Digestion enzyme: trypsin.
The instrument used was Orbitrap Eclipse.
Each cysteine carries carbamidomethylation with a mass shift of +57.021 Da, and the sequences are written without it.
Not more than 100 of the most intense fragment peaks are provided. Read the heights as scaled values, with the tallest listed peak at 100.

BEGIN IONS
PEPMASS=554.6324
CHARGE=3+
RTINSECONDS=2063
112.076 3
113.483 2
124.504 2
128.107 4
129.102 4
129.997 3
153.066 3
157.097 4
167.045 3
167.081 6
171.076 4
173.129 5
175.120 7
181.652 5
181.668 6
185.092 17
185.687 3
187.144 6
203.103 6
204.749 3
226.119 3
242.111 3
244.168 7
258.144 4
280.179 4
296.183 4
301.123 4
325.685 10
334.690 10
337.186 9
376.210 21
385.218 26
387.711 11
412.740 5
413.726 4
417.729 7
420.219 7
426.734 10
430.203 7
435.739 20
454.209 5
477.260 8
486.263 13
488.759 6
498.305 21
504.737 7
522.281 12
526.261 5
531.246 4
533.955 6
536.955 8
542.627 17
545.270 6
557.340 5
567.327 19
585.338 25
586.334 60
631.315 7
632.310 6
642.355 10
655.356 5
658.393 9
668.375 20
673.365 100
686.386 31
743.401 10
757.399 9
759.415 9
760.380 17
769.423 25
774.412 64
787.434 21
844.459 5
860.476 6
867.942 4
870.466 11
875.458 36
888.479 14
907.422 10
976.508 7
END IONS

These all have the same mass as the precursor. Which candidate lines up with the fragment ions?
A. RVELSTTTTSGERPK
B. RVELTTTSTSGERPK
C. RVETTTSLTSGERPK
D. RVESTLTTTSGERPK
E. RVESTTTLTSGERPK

Best fit: A

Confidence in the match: confident
Labelled peaks:
* 673.37 = y6
* 774.41 = y7
* 586.33 = y5
* 875.46 = y8
* 686.39 = b6
* 385.22 = b3
* 769.42 = b7-H2O
* 585.34 = b5
* 787.43 = b7
* 498.31 = b4
* 668.38 = b6-H2O
* 435.74 = b8-H2O²⁺
* 567.33 = b5-H2O
* 185.09 = int. TT-H2O
* 888.48 = b8
* 486.26 = b9-H2O²⁺
* 870.47 = b8-H2O
* 387.71 = y7²⁺
* 334.69 = b6-H2O²⁺
* 337.19 = y6²⁺
* 658.39 = a6
* 244.17 = y2
* 430.20 = int. SGER
* 976.51 = y9
* 488.76 = y9²⁺
* 203.10 = int. TT
* 655.36 = y6-H2O
* 557.34 = a5
* 129.10 = y1-H2O